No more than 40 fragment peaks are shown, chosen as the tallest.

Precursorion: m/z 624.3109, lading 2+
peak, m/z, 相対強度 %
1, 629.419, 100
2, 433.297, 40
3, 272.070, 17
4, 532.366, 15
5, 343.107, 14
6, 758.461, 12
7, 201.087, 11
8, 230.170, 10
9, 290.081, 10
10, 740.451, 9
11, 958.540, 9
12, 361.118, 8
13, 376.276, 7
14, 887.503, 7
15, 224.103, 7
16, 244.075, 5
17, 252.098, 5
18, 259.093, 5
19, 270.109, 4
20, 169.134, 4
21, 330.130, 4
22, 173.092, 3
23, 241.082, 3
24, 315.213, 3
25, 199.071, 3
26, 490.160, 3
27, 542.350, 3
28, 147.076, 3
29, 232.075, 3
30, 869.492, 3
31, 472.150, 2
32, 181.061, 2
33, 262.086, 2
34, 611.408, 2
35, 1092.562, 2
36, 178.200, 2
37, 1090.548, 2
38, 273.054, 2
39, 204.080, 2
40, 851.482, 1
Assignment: EC(cam)AEEPVGK(tmt)
Conf.: 99%
Chemical formula: C49[13C]4H87N12[15N]O19S | Theoretical neutral mass: 1246.6066 Da | Precursor error: +0.5 ppm | Matched intensity: 87% | Protein match: Golgi apparatus protein 1 (Glg1, Q61543) | Species: Mus musculus | Neutral mass: 1246.607 Da
Matched peaks:
ion	m/z
internal AE-CO	173.09
internal AE	201.09
internal C(cam)A-CO	204.08
whole tag	230.17
internal C(cam)A	232.08
internal EE-H2O	241.08
internal EE	259.09
a2	262.09
b2-H2O	272.07
b2	290.08
y4²⁺	315.21
internal AEE	330.13
b3-H2O	343.11
b3	361.12
y1	376.28
y2	433.30
b4-H2O	472.15
b4	490.16
y3	532.37
y4-H2O	611.41
y4	629.42
y5-H2O	740.45
y5	758.46
y6-H2O	869.49
y6	887.50
y7	958.54

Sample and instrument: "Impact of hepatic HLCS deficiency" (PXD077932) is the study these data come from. Sample: Mus musculus. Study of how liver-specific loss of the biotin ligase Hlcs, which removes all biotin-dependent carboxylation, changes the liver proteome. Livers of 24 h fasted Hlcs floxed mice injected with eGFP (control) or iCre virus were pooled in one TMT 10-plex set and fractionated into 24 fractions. The sample: run type: fraction series; material: liver; genotype: Hlcs floxed; time: 24 h fasted; tmt mix: eGFP-injected control and iCre-injected Hlcs liver knockout; fraction: 23. Digestion was done with trypsin. Fragmentation by HCD; spectra measured on Orbitrap Fusion Lumos.